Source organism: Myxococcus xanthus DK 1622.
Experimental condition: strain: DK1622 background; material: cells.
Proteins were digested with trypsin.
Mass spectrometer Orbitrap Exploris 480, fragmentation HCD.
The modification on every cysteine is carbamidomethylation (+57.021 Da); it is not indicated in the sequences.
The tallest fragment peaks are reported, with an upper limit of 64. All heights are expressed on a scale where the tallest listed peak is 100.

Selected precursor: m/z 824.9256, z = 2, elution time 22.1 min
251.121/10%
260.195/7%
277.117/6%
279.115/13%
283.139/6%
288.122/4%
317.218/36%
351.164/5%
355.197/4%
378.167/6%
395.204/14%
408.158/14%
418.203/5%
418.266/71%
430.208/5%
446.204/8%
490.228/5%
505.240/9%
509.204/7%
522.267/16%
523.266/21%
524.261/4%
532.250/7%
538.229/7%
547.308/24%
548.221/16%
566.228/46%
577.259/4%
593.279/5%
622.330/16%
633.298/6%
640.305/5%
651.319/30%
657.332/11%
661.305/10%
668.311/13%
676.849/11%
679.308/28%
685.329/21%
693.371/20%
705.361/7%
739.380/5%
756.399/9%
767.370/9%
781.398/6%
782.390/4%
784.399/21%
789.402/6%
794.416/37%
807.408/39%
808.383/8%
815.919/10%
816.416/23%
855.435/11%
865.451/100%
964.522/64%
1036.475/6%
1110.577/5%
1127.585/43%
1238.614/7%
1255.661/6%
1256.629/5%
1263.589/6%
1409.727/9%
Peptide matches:
  [Gln->pyro-Glu]-QKGPQYVATAVQGYR | 0.99
Modifications: cyclisation to pyroglutamate on the N-terminus
Molecular formula: C74H113N21O22
Error: -0.2 ppm
Matched intensity: 51%
Bond coverage: 10 of 14
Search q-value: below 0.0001
Organism: Myxococcus xanthus
Observed mass: 1647.837 Da
Interpreted peaks:
  865.451 y8
  964.522 y9
  1127.585 y10
  794.416 y7
  816.416 parent-NH3++
  523.266 y4
  685.329 b6
  784.399 b7
  693.371 y6
  522.267 b5
  622.330 y5
  395.204 y3
  668.311 b6-NH3
  855.435 b8
  676.849 y12++
  657.332 a6
  815.919 parent-H2O++
  767.370 b7-NH3
  1409.727 y13
  505.240 b5-NH3
  446.204 int. GPQY
  705.361 y13++
  1238.614 y11-NH3
  283.139 int. GPQ